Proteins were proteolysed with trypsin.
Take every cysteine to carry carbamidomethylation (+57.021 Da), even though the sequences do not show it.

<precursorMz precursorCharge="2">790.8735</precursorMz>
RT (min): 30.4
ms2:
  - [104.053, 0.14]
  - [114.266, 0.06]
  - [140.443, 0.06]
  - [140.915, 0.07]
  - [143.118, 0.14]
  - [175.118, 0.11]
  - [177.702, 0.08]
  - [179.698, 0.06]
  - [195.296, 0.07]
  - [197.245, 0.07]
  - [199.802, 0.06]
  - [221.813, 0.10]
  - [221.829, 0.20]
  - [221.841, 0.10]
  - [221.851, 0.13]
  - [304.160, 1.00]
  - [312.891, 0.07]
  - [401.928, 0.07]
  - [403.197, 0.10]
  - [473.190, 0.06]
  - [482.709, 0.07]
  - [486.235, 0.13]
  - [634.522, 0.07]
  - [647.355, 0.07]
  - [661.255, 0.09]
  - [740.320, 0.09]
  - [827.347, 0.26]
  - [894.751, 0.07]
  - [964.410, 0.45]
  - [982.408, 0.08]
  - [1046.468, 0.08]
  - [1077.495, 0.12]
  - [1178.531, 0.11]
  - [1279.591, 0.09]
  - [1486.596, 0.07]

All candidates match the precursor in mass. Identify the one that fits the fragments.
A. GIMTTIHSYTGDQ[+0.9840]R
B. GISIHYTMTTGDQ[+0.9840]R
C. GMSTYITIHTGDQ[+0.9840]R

Option: A; peptide: GIMTTIHSYTGDQ[+0.9840]R. The number of matched b and y ions is 10 for A, 2 for B and 2 for C.

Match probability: 0.99
Fragment ions:
Imm-M	104.053
a2	143.118
y1	175.118
y2	304.160
b4	403.197
y8++	482.709
b5-H2O	486.235
y6	740.320
y7	827.347
y8	964.410
y9	1077.495
y10	1178.531
y11	1279.591